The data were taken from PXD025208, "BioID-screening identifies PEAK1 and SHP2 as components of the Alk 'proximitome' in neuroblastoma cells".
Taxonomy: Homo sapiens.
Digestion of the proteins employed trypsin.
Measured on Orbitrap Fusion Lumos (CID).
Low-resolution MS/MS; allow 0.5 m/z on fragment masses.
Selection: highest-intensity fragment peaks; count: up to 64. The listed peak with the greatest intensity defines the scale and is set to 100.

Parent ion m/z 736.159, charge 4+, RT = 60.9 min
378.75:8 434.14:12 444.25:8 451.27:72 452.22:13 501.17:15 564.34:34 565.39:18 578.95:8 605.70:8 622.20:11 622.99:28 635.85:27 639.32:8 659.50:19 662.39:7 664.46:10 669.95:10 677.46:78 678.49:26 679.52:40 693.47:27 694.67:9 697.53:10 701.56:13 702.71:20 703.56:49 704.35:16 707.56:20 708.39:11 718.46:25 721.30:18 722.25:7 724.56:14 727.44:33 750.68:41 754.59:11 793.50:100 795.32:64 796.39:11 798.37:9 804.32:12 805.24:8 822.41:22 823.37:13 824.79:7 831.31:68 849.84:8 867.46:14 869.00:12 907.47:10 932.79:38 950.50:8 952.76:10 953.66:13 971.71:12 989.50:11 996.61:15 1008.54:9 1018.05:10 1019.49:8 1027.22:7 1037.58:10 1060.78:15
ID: [+304.2071]-HSNLMLEDLDK[+304.2071]SQEEIK[+304.2071] [99%]
Modifications: a TMTpro tag on the N-terminus, a TMTpro tag on K11 and a TMTpro tag on K17
Molecular formula: C109[13C]21H216N26[15N]6O41S
Intensity explained: 36%
Bond coverage: 11 of 16
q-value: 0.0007
Labelled peaks:
378.75 8 b4++
434.14 12 ?
444.25 8 b5++
451.27 72 y1
452.22 13 y1 13C
501.17 15 a2 or b6++
564.34 34 y2
565.39 18 ?
578.95 8 ?
605.70 8 ?
622.20 11 ?
622.99 28 b8++
635.85 27 ?
639.32 8 ?
659.50 19 ?
662.39 7 ?
664.46 10 ?
669.95 10 ?
677.46 78 ?
678.49 26 ?
679.52 40 b9++
693.47 27 y3
694.67 9 y3 13C
697.53 10 ?
701.56 13 ?
702.71 20 ?
703.56 49 ?
704.35 16 ?
707.56 20 ?
708.39 11 ?
718.46 25 ?
721.30 18 ?
722.25 7 ?
724.56 14 ?
727.44 33 ?
750.68 41 b14+++
754.59 11 ?
793.50 100 ?
795.32 64 ?
796.39 11 ?
798.37 9 ?
804.32 12 ?
805.24 8 ?
822.41 22 y4
823.37 13 y4 13C
824.79 7 ?
831.31 68 b16+++
849.84 8 y9++
867.46 14 ?
869.00 12 ?
907.47 10 ?
932.79 38 ?
950.50 8 y5
952.76 10 ?
953.66 13 ?
971.71 12 y11++
989.50 11 ?
996.61 15 b12++
1008.54 9 ?
1018.05 10 ?
1019.49 8 ?
1027.22 7 ?
1037.58 10 y6
1060.78 15 b13++